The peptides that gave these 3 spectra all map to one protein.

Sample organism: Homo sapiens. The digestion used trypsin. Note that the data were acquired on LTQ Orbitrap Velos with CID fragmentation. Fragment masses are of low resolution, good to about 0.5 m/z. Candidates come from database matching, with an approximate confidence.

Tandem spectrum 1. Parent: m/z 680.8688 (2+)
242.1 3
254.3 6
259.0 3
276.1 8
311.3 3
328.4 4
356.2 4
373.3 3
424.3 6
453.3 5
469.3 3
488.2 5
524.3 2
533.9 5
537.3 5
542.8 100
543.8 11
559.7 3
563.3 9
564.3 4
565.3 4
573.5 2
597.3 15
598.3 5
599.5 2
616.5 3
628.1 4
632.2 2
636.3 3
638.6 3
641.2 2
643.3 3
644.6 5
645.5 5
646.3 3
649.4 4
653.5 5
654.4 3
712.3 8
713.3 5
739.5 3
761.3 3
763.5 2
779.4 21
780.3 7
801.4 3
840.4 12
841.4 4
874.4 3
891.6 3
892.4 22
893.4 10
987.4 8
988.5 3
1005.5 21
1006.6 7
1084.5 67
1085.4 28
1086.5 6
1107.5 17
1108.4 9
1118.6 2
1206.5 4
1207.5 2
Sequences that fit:
1. GANILLTDHGDVK(+8.01) (confidence 99%)
Ion assignments:
242.1 3 ?
254.3 6 y2
259.0 3 ?
276.1 8 ?
311.3 3 ?
328.4 4 ?
356.2 4 b4
373.3 3 ?
424.3 6 ?
453.3 5 ?
469.3 3 b5
488.2 5 ?
524.3 2 ?
533.9 5 ?
537.3 5 ?
542.8 100 ?
543.8 11 ?
559.7 3 ?
563.3 9 y5
564.3 4 ?
565.3 4 b6-NH3
573.5 2 ?
597.3 15 ?
598.3 5 ?
599.5 2 ?
616.5 3 ?
628.1 4 ?
632.2 2 ?
636.3 3 ?
638.6 3 ?
641.2 2 ?
643.3 3 ?
644.6 5 ?
645.5 5 ?
646.3 3 ?
649.4 4 ?
653.5 5 ?
654.4 3 ?
712.3 8 ?
713.3 5 ?
739.5 3 ?
761.3 3 y7-H2O
763.5 2 ?
779.4 21 y7
780.3 7 ?
801.4 3 ?
840.4 12 ?
841.4 4 ?
874.4 3 y8-H2O
891.6 3 ?
892.4 22 y8
893.4 10 y8 iso1
987.4 8 y9-H2O
988.5 3 ?
1005.5 21 y9
1006.6 7 y9 iso1
1084.5 67 ?
1085.4 28 ?
1086.5 6 ?
1107.5 17 b11
1108.4 9 b11 iso1
1118.6 2 y10
1206.5 4 b12
1207.5 2 b12 iso1

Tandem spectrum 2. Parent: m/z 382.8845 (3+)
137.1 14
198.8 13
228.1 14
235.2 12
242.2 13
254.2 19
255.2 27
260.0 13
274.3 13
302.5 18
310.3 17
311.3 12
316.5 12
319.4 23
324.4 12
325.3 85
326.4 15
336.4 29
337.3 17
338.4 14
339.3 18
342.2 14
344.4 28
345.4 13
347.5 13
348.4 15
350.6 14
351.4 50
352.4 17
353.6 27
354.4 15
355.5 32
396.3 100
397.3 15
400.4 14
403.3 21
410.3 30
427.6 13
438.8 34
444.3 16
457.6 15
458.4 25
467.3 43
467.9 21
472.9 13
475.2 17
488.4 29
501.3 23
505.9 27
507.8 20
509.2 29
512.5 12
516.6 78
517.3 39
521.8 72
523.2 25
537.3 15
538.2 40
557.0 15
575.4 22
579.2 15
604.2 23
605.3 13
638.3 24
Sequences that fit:
1. NVHTGELAAVK(+8.01) (confidence 99%)
Ion assignments:
137.1 14 ?
198.8 13 ?
228.1 14 ?
235.2 12 ?
242.2 13 ?
254.2 19 y2
255.2 27 b5++ or y5++
260.0 13 ?
274.3 13 ?
302.5 18 ?
310.3 17 ?
311.3 12 ?
316.5 12 ?
319.4 23 ?
324.4 12 ?
325.3 85 y3
326.4 15 ?
336.4 29 ?
337.3 17 ?
338.4 14 ?
339.3 18 ?
342.2 14 ?
344.4 28 ?
345.4 13 ?
347.5 13 ?
348.4 15 y7++
350.6 14 ?
351.4 50 ?
352.4 17 ?
353.6 27 ?
354.4 15 ?
355.5 32 ?
396.3 100 y4
397.3 15 y4 iso1
400.4 14 ?
403.3 21 ?
410.3 30 ?
427.6 13 ?
438.8 34 ?
444.3 16 ?
457.6 15 ?
458.4 25 ?
467.3 43 y9++
467.9 21 ?
472.9 13 ?
475.2 17 ?
488.4 29 ?
501.3 23 ?
505.9 27 ?
507.8 20 ?
509.2 29 b5 or y5
512.5 12 ?
516.6 78 y10++
517.3 39 ?
521.8 72 ?
523.2 25 ?
537.3 15 ?
538.2 40 ?
557.0 15 ?
575.4 22 ?
579.2 15 ?
604.2 23 ?
605.3 13 ?
638.3 24 b6 or y6

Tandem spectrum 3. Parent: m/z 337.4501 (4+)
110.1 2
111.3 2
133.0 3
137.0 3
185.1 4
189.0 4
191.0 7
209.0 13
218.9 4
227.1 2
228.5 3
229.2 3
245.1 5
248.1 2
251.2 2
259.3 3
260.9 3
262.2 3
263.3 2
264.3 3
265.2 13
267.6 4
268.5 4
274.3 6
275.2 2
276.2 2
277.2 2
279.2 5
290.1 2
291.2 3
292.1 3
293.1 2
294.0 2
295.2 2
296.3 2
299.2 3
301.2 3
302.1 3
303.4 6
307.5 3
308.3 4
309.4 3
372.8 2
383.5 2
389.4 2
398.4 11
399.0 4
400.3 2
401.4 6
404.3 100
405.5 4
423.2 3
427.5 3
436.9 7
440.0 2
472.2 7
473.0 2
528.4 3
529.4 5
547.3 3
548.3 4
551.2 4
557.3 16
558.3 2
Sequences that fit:
1. K(+8.01)PGLAAHIQTHR(+10.01) (confidence 99%)
Ion assignments:
110.1 2 ?
111.3 2 ?
133.0 3 ?
137.0 3 ?
185.1 4 y1
189.0 4 ?
191.0 7 ?
209.0 13 ?
218.9 4 ?
227.1 2 ?
228.5 3 ?
229.2 3 ?
245.1 5 ?
248.1 2 ?
251.2 2 ?
259.3 3 ?
260.9 3 ?
262.2 3 ?
263.3 2 ?
264.3 3 ?
265.2 13 ?
267.6 4 ?
268.5 4 ?
274.3 6 ?
275.2 2 ?
276.2 2 ?
277.2 2 ?
279.2 5 ?
290.1 2 ?
291.2 3 b3
292.1 3 ?
293.1 2 ?
294.0 2 ?
295.2 2 ?
296.3 2 ?
299.2 3 ?
301.2 3 ?
302.1 3 ?
303.4 6 ?
307.5 3 ?
308.3 4 ?
309.4 3 ?
372.8 2 ?
383.5 2 ?
389.4 2 ?
398.4 11 y11-H2O+++ or b8++
399.0 4 ?
400.3 2 ?
401.4 6 ?
404.3 100 b4
405.5 4 b4 iso1
423.2 3 y3
427.5 3 ?
436.9 7 ?
440.0 2 ?
472.2 7 ?
473.0 2 ?
528.4 3 ?
529.4 5 ?
547.3 3 ?
548.3 4 ?
551.2 4 y4
557.3 16 y10++
558.3 2 ?

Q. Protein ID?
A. Mitogen-activated protein kinase kinase kinase kinase 5 (MAP4K5, Q9Y4K4).

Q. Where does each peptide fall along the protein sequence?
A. NVHTGELAAVK (39-49), GANILLTDHGDVK (143-155), KPGLAAHIQTHR (589-600).

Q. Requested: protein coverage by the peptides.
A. Sequence coverage is 4% (36 of 846 residues).